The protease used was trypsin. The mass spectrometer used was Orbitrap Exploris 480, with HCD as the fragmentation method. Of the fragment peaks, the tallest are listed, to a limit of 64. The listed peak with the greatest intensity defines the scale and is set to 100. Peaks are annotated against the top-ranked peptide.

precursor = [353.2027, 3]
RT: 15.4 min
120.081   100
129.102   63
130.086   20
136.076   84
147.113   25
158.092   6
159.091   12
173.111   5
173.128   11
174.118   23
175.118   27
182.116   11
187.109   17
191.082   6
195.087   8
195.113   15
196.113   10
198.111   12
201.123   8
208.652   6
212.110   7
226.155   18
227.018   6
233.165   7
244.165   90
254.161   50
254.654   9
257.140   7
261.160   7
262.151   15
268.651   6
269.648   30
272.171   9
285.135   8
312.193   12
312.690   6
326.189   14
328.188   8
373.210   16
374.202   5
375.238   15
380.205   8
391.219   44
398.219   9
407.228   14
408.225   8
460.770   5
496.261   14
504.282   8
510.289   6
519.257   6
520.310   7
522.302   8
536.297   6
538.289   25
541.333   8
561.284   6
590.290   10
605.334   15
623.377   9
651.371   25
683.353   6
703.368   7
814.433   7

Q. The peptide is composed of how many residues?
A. Length: 8 residues.

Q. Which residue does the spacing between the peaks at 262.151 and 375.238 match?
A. Gap: 113.087 | Match: leucine or isoleucine (L/I) | Residue mass: 113.084

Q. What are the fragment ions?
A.
immonium F: 120.081
y1-NH3: 158.092
y1: 175.118
b3^2: 212.110
y2: 262.151
b4^2: 268.651
y6-NH3^2: 374.202
y3: 375.238
y7^2: 460.770
y4: 522.302
b4: 536.297
b5: 683.353

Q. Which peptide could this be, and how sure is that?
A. HRELFLSR [secure]

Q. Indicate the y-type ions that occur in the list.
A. y1, y2, y3, y4 and y7.

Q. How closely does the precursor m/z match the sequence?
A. Compared with the calculated m/z (353.2016), the error amounts to +3.2 ppm.

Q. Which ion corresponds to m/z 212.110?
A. At m/z 212.110 the ion is b3^2, which denotes the first 3 residues (HRE), charge 2+.